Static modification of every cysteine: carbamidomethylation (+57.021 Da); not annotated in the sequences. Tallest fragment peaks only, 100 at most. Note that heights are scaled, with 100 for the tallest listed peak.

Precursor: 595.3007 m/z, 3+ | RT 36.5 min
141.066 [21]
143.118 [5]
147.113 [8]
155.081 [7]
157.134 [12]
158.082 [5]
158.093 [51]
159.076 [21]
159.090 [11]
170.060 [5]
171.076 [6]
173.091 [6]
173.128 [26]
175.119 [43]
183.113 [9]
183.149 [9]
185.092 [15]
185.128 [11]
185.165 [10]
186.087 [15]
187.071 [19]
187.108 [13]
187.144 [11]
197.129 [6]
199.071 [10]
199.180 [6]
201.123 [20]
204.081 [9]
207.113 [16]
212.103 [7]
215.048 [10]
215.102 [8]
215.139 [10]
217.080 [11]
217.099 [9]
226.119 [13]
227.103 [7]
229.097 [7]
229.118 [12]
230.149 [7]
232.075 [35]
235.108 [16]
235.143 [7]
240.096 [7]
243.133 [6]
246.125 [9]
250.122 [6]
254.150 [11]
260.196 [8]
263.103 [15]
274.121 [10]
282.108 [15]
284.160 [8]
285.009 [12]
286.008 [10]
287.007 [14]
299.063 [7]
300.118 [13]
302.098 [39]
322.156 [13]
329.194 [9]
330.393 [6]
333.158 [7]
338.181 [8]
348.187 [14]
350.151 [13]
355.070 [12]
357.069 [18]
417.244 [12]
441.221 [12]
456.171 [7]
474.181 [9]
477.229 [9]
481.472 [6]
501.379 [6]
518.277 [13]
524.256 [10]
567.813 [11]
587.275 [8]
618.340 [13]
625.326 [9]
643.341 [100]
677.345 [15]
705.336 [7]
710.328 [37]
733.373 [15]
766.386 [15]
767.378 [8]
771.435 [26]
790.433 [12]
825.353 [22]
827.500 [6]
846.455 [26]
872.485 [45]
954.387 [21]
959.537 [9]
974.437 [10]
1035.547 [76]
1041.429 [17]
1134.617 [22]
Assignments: 175.119 y1 +R; 417.244 y3 +IE; 643.341 y5 +PE; 771.435 y6 +K; 872.485 y7 +T; 1035.547 y8 +Y; 518.277 y8++; 1134.617 y9 +V; 567.813 y9++; 618.340 y10++ +T; 186.087 b2 +NA; 333.158 b3 +F; 625.326 y5-H2O; 158.093 a2
Best hit: NAFDTTVYTKPEIER - high
Modifications: none
Calculated monoisotopic mass: 1782.8788 Da
Matched intensity: 30%
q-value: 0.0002
Organism: Madurella mycetomatis
Observed mass: 1782.880 Da

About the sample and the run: The sample originates from Madurella mycetomatis. Recorded for this sample: strain: MM55; material: mycelia; treatment: iron limitation; time: 7 days; medium: iron-deplete yeast nitrogen base with glucose and glutamine, pH 6.5; extract: SDS lysate, FASP tryptic digest. The digestion used trypsin. How were the spectra acquired? On Q Exactive, using HCD.